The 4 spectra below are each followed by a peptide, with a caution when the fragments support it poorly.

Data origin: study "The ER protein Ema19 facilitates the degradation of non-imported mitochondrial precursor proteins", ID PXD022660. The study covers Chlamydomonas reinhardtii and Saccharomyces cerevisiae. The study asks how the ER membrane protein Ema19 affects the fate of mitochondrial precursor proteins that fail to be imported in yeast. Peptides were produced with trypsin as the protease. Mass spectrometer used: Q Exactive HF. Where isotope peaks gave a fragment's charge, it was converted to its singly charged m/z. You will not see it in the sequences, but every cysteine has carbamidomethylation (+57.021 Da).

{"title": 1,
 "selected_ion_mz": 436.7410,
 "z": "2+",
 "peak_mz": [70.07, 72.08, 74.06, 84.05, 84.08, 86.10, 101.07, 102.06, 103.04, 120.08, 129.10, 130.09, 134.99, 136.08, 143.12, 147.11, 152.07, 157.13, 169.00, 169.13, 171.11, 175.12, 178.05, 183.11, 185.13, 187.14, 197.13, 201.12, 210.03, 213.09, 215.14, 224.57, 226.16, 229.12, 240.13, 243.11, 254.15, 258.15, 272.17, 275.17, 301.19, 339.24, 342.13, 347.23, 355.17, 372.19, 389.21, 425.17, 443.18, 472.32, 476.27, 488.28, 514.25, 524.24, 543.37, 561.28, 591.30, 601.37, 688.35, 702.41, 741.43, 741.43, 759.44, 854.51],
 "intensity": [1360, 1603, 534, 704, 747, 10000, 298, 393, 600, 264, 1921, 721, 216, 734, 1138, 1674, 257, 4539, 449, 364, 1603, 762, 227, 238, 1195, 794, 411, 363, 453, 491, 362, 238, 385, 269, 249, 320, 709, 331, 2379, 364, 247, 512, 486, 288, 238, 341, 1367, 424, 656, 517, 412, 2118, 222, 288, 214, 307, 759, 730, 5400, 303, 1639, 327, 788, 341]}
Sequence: ALPDETVK
Confidence in the match: 75%
Identified fragments: 70.07 is Imm-P | 72.08 is Imm-V | 74.06 is Imm-T | 84.05 is Imm-E-H2O | 84.08 is Imm-K-NH3 | 86.10 is Imm-L/I | 102.06 is Imm-E | 129.10 is y1-H2O | 130.09 is y1-NH3 | 147.11 is y1 | 157.13 is a2 | 183.11 is internal TV-H2O | 185.13 is b2 | 201.12 is internal TV | 213.09 is internal PD | 342.13 is internal PDE | 347.23 is y3 | 443.18 is internal PDET | 476.27 is y4 | 591.30 is y5 | 688.35 is y6

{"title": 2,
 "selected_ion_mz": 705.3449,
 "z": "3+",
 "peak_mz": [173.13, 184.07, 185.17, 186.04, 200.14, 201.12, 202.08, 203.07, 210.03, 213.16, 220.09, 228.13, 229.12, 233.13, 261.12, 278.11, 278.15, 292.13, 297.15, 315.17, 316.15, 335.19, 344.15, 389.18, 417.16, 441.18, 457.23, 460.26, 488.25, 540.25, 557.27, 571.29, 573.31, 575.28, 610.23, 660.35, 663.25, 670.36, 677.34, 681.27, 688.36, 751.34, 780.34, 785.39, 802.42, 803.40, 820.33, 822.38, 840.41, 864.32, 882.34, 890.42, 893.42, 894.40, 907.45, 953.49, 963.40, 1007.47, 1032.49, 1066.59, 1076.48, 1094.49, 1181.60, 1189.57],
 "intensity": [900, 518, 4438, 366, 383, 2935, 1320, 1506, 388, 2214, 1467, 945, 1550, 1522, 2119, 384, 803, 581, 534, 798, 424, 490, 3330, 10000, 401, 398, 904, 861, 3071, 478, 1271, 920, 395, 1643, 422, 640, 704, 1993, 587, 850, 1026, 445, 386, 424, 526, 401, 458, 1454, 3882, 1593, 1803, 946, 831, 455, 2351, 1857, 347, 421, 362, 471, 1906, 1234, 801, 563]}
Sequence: no reliable match

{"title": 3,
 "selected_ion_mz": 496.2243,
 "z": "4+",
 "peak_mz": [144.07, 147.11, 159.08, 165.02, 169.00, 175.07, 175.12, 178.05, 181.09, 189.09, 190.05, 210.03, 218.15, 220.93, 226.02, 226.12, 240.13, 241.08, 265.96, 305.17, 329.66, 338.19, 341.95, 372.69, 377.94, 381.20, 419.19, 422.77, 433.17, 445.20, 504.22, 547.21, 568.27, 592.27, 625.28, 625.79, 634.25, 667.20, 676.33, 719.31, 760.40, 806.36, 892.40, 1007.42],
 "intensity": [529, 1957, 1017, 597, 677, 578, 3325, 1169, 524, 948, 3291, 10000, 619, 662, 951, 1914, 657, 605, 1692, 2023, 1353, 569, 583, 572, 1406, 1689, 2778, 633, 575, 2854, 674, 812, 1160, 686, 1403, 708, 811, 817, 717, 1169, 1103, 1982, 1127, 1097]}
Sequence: no peptide assigned

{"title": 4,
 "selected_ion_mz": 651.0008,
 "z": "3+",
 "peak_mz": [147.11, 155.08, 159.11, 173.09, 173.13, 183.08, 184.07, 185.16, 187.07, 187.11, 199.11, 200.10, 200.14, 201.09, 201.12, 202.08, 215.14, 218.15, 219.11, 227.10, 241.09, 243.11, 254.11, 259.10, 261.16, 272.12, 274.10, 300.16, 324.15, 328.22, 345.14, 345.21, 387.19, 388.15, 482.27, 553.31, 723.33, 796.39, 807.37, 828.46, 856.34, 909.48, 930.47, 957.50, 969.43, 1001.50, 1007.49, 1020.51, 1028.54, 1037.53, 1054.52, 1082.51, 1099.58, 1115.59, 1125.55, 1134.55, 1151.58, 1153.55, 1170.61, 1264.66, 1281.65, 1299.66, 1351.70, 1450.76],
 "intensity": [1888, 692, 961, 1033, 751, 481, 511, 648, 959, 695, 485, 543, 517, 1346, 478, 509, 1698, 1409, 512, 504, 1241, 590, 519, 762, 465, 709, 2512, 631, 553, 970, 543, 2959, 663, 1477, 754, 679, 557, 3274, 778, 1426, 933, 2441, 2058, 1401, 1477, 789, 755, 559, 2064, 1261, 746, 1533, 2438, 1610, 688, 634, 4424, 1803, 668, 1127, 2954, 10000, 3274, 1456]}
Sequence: unidentified